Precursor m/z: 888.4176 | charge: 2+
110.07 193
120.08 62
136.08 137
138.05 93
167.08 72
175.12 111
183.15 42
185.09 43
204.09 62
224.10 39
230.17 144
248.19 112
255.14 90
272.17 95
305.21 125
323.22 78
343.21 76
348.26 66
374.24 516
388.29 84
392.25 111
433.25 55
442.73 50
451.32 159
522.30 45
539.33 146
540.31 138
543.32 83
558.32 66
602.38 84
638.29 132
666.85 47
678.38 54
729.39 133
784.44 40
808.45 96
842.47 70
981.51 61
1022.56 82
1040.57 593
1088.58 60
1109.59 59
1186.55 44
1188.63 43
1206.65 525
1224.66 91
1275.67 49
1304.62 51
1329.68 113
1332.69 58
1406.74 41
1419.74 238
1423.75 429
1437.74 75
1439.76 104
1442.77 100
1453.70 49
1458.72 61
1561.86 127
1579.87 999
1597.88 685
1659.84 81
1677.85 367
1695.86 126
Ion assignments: y1 +R 175.12, y2 +P 272.17, y3 +A 343.21, y5 +SL 543.32, y7 +GE 729.39, y8 +L 842.47, y10 +PT 1040.57, y12 +PS(+79.97) 1304.62, y2-NH3 255.14, y10-H2O 1022.56, y11-H3PO4 1109.59, y12-H3PO4 1206.65, b3-H3PO4 638.29, tag ion 305.21
Peptide matches:
- (+304.21)-S(+79.97)PS(+79.97)PTLGESLAPR (prob. 98%)
Mods: a TMTpro tag on the N-terminus, phosphorylation on S1 and phosphorylation on S3 | Formula: C64[13C]7H121N17[15N]2O29P2 | Calculated mass: 1774.8228 Da | Share of listed intensity explained: 25% | Bond coverage: 8 of 12 | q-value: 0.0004 | Precursor neutral mass: 1774.821 Da | Residues the ladder does not order: P2-S3, P4-T5, G7-E8, S9-L10

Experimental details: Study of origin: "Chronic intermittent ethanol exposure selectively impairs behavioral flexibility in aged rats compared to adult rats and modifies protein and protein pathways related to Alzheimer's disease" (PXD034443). The sample derives from Rattus norvegicus. Recorded for this sample: material: hippocampus; time: aged (70 weeks old at start); extract: phosphopeptide enrichment; tmt mix: ethanol gavage and water gavage rats; fraction: 4. Protease: trypsin. MS instrument: Q Exactive HF.